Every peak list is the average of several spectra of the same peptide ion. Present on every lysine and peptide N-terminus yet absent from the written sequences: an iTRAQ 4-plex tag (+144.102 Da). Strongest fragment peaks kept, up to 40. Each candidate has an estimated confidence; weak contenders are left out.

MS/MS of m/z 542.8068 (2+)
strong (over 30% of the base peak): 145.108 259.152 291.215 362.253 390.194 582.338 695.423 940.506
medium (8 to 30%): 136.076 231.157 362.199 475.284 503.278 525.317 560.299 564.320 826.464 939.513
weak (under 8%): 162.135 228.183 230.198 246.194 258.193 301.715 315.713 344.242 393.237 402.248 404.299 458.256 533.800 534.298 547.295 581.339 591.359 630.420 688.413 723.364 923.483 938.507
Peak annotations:
136.076 → immonium Y
145.108 → whole tag
231.157 → a1
259.152 → b1
291.215 → y1
344.242 → y2-H2O
362.199 → a2
362.253 → y2
390.194 → b2
475.284 → a3
503.278 → b3
525.317 → y3
533.800 → precursor-H2O++
534.298 → precursor-NH3++
560.299 → b4
564.320 → y4-H2O
582.338 → y4
695.423 → y5
723.364 → b5
826.464 → y6
Possible sequences:
1. NMIGYAK	99%
Mods: only the fixed ones
Molecular formula: C43[13C]6H81N11[15N]2O12S
Monoisotopic mass: 1083.5990 Da
Share of listed intensity explained: 81%
Cleavages seen: 6 of 6

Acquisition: Organism: Plasmodium falciparum. Fragmentation by HCD.